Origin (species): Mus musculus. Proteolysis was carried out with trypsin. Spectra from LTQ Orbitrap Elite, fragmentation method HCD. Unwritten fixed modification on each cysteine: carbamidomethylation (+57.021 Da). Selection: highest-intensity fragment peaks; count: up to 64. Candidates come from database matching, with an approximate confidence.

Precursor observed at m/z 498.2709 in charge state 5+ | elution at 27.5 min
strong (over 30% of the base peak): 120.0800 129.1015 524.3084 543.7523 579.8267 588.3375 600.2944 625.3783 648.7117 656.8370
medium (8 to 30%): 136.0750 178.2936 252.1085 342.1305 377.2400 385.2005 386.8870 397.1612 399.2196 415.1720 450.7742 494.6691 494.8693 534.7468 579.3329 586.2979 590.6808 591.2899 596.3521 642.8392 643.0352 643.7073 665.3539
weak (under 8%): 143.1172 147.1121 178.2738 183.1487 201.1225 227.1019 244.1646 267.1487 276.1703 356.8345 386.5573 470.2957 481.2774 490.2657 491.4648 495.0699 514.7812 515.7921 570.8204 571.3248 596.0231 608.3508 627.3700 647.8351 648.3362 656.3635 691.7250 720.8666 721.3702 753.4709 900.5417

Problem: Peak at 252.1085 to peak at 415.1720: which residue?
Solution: The match is tyrosine (Y): gap 163.0635, residue mass 163.0633.

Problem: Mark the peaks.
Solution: 147.1121 y1 +K | 244.1646 y2 +P | 625.3783 y5 +PRQ | 753.4709 y6 +K | 377.2400 y6^2+ | 900.5417 y7 +F | 450.7742 y7^2+ | 524.3084 y8^2+ +F | 588.3375 y9^2+ +Q | 596.0231 y14^3+ | 648.7117 y16^3+ +GT | 691.7250 y17^3+ +E | 252.1085 b2 +HN | 415.1720 b3 +Y | 543.7523 b9^2+ | 600.2944 b10^2+ +L | 656.8370 b11^2+ +L | 720.8666 b12^2+ +Q | 129.1015 y1-18 | 608.3508 y5-17 | 515.7921 y8-17^2+ | 579.8267 y9-17^2+ | 397.1612 b3-18 | 534.7468 b9-18^2+ | 591.2899 b10-18^2+ | 647.8351 b11-18^2+ | 494.6691 precursor-18^5+ | 494.8693 precursor-17^5+ | 276.1703 internal-FK | 120.0800 F immonium | 136.0750 Y immonium | 495.0699 precursor-17^5+ isotope | 596.3521 y14^3+ isotope | 648.3362 b11-18^2+ isotope | 721.3702 b12^2+ isotope

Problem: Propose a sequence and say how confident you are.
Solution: {"HNYEGTLRDLLQFFKPRQPK": 0.99}

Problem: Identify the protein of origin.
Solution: Ubiquitin carboxyl-terminal hydrolase 7 (Usp7, Q6A4J8), residues 856 to 875.

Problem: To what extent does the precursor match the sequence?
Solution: We calculate m/z 498.2709, so the error is -0.1 ppm.

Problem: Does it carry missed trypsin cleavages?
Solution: The missed-cleavage count is 2, with no cut after R8 and R17.

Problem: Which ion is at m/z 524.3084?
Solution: Ion y8^2+ is the peak at m/z 524.3084: the last 8 residues (FFKPRQPK), charge 2+.